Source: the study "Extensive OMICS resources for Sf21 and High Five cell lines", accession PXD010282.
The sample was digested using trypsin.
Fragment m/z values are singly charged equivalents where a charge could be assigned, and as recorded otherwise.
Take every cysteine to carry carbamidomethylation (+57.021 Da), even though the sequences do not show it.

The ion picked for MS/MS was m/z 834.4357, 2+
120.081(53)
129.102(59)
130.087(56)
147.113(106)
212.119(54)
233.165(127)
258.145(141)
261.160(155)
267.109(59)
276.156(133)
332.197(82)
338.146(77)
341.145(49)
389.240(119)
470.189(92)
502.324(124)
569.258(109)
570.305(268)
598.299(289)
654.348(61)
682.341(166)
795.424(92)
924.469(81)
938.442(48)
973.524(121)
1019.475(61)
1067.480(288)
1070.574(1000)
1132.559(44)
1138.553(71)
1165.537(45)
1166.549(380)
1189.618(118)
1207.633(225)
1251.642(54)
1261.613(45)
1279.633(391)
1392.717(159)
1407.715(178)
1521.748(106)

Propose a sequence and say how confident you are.
FLAEHPGGEEVLLEK
P(correct): 99%

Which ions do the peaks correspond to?
imm F	120.081
y1-H2O	129.102
y1-NH3	130.087
y1	147.113
a2	233.165
y2-H2O	258.145
b2	261.160
int EH	267.109
y2	276.156
b3	332.197
int AEH	338.146
int PGGE	341.145
y3	389.240
int PGGEE	470.189
y4	502.324
int PGGEEV	569.258
a5	570.305
b5	598.299
b9	938.442
y9	973.524
b10	1067.480
y10	1070.574
a11	1138.553
b11	1166.549
y11-H2O	1189.618
y11	1207.633
a12	1251.642
b12-H2O	1261.613
b12	1279.633
b13	1392.717
y13	1407.715
b14	1521.748

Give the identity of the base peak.
The signal at m/z 1070.574 is annotated y10: the last 10 residues (PGGEEVLLEK), charge 1+.

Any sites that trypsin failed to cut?
Zero missed sites.